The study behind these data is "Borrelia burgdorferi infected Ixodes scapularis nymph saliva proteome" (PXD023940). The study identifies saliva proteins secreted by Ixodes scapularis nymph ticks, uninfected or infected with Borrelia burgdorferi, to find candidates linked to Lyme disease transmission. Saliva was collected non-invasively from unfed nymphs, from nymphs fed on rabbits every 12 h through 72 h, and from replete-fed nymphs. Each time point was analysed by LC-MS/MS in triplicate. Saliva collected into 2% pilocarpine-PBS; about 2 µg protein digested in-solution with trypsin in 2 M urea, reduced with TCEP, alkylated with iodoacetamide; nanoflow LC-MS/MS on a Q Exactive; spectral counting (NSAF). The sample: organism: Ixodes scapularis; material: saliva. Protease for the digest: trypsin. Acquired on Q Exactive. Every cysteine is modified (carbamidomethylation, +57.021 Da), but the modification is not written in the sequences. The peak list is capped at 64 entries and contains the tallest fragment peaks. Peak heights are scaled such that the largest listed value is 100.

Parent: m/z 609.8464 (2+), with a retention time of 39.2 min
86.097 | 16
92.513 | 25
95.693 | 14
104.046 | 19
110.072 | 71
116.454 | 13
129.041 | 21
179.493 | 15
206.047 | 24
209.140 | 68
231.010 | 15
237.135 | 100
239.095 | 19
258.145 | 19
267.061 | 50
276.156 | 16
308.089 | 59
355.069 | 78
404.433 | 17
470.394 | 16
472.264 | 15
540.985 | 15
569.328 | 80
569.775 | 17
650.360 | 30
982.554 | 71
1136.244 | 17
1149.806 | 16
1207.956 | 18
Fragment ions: [(276.156, "y2 +EK"), (569.328, "y5 +PPV"), (982.554, "y9"), (237.135, "b2 +HV"), (650.360, "b6"), (472.264, "b9++ +PPV"), (258.145, "y2-H2O"), (209.140, "a2"), (110.072, "imm. H")]
What it could be:
#1 HVVSQVPPVEK [weak]
Neutral mass: 1217.678 Da